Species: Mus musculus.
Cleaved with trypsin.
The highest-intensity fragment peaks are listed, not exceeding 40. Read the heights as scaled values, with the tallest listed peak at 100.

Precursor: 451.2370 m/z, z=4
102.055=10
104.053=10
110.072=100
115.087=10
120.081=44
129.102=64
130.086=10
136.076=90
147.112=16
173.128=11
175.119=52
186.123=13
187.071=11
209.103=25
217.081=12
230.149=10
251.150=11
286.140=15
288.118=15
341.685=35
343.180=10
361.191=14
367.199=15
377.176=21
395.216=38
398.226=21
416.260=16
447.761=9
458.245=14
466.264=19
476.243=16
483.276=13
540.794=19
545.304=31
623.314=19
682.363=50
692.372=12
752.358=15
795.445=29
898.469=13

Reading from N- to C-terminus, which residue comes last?
R (arginine).

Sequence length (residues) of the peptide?
The peptide has 15 residues.

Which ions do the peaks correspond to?
y1 +R: 175.12
y3 +IQ: 416.26
y4 +E: 545.30
y5 +H: 682.36
y5++: 341.69
y6 +I: 795.45
y6++: 398.23
y7++ +V: 447.76
y8++ +A: 483.28
y9++ +D: 540.79
b2 +TK: 230.15
b3 +M: 361.19
b4 +P: 458.25
b3-H2O: 343.18
int(DA): 187.07
int(TD): 217.08
int(IH): 251.15
int(DAV): 286.14
int(TDA): 288.12
Imm-E: 102.06
Imm-M: 104.05
Imm-H: 110.07
Imm-Y: 136.08

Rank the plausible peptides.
{"TKMPYTDAVIHEIQR": "almost certain, 99%"}
Probably mixed in: AHTEGSTVVRPLLHEFVSDR (5+, m/z 450.84): b2 209.10, y3 377.18, y4 476.24, y5 623.31, y6 752.36